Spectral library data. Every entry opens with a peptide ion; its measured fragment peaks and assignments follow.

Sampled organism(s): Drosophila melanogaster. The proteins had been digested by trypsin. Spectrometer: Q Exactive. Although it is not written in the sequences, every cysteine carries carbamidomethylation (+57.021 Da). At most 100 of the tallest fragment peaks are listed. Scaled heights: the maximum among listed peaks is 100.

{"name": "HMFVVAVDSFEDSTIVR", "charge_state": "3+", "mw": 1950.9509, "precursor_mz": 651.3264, "mz_values": [102.06,107.61,110.07,120.08,129.07,129.10,136.08,143.12,147.11,158.72,159.09,162.02,175.12,201.12,227.18,243.14,255.17,255.21,259.12,286.14,349.02,355.07,359.03,416.17,488.32,515.25,575.35,614.31,685.35,690.38,709.27,819.42,861.41,946.52,998.66,1046.59], "intensity_values": [8.9,8.4,24.2,100.0,8.1,10.1,11.9,10.6,9.5,8.2,29.1,7.8,20.6,20.6,21.8,10.5,28.3,18.0,11.7,14.8,9.7,43.2,20.3,13.4,15.8,16.2,40.9,22.9,59.6,78.1,15.1,69.9,15.8,20.9,18.8,25.4], "label": ["immonium E","","immonium H","immonium F","","","","","","","","","y1","","","","","","","internal AVD","","","","b3","y4","b4","y5","b5","b6","y6","","y7","","","",""]}
Confidence: very high

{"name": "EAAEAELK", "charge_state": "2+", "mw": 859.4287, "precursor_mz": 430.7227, "mz_values": [102.05,110.07,115.09,127.09,129.07,129.10,130.09,143.08,147.11,155.08,155.12,158.09,173.09,175.12,181.10,183.08,183.11,187.07,191.08,197.13,199.18,201.09,201.12,204.13,207.10,208.95,209.09,210.95,219.12,226.12,229.12,242.19,243.13,247.11,254.11,254.16,255.15,260.20,272.12,272.17,280.13,285.66,292.13,298.14,312.12,314.18,315.17,320.92,321.68,330.13,330.68,332.19,355.16,356.13,362.14,371.23,372.14,383.16,387.20,389.24,389.70,395.19,401.17,420.23,426.20,427.20,443.22,454.19,459.19,460.28,486.26,506.22,518.26,569.30,571.31,589.32,618.29,619.29,624.33,631.34,633.30,660.36,730.39,731.40,777.48,857.37,1013.44], "intensity_values": [16.5,1.6,3.8,1.2,1.5,17.5,9.8,1.3,20.5,25.2,2.7,1.3,20.3,15.4,6.2,14.2,7.2,1.0,8.8,3.7,1.5,28.5,8.8,2.2,1.5,8.4,7.3,3.3,4.3,6.0,1.1,2.9,1.1,1.9,4.5,1.7,1.8,27.9,4.9,100.0,1.3,1.1,2.8,5.6,3.2,1.7,1.4,2.8,2.9,6.2,5.1,1.7,1.2,24.6,5.1,7.2,1.0,5.0,2.3,5.9,1.2,1.0,5.5,1.7,1.2,4.4,1.6,2.0,1.9,38.1,2.1,3.9,14.1,2.9,16.1,30.7,1.2,2.3,7.7,9.6,3.2,32.6,1.3,3.5,1.3,3.4,7.3], "label": ["a1","","internal AA-28","","","y1-18","y1-17","internal AA","y1","","","","a2","","","b2-18","","","","","","b2","","","","","","","","","","y2-18","internal EL","","b3-18","","","y2","b3","","","","","","internal EAE-18","","","","y6-18^2","internal EAE","y6^2","","","","","y3-18","","b4-18","","y3","","","b4","","","","","b5-18","","y4","","","","","y5-18","y5","","","","","","y6","","y7","","",""]}
Confidence: very high

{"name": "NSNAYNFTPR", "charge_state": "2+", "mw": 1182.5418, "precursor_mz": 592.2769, "mz_values": [102.06,113.83,115.05,120.08,129.07,129.10,136.08,143.12,157.06,158.09,174.09,175.12,184.07,185.06,186.09,202.08,204.68,207.11,239.10,255.15,272.17,278.11,283.10,283.43,285.01,298.11,299.10,316.13,349.15,355.07,365.88,370.14,373.22,387.16,391.16,422.70,520.29,551.23,612.00,617.31,634.33,797.39,868.43,879.42,966.45,982.47,983.47,990.45,1063.47,1080.48], "intensity_values": [3.1,2.7,10.4,3.2,7.9,5.7,17.9,3.3,12.5,7.3,30.4,15.2,7.5,5.3,4.5,70.2,3.2,3.6,3.2,16.5,47.0,3.9,6.9,3.3,8.2,8.1,14.0,28.8,3.8,25.8,3.5,5.5,27.8,19.4,3.9,4.5,32.6,4.6,4.8,5.6,87.1,100.0,60.1,7.4,6.4,30.9,82.6,5.9,7.9,36.7], "label": ["","","","immonium F","","","immonium Y","","","y1-17","a2","y1","b2-18","b2-17","internal NA","b2","","","","y2-17","y2","internal YN","","","","b3-18","b3-17","b3","internal NAY","","","b4-17","y3","b4","","","y4","","","","y5","y6","y7","","","y8","","","",""]}
Confidence: very high